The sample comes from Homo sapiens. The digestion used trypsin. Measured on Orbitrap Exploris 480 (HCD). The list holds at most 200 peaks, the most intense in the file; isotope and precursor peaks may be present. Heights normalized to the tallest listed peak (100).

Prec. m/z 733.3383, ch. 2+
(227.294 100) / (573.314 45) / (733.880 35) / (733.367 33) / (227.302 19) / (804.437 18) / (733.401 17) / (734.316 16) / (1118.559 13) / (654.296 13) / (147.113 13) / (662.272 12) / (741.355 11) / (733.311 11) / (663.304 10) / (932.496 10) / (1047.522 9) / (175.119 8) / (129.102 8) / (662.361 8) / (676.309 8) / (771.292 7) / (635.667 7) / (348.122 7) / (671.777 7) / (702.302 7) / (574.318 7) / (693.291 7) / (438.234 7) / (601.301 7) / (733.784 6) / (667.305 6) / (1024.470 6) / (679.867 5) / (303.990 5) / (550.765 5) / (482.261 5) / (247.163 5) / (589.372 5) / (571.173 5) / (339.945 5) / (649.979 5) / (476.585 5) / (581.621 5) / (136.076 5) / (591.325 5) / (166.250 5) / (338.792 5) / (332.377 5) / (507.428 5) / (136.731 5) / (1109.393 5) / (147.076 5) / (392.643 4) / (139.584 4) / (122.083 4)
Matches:
1) AEM[Oxidation]ADQAAAW[Oxidation]LTR - fair
Neutral mass: 1464.662 Da
Interpreted peaks: 175.119 y1+, 591.325 y4+, 662.361 y5+, 804.437 y7+, 932.496 y8+, 1047.522 y9+, 1118.559 y10+, 348.122 b3+, 573.314 y4-H2O+, 574.318 y4-H2O+ isotope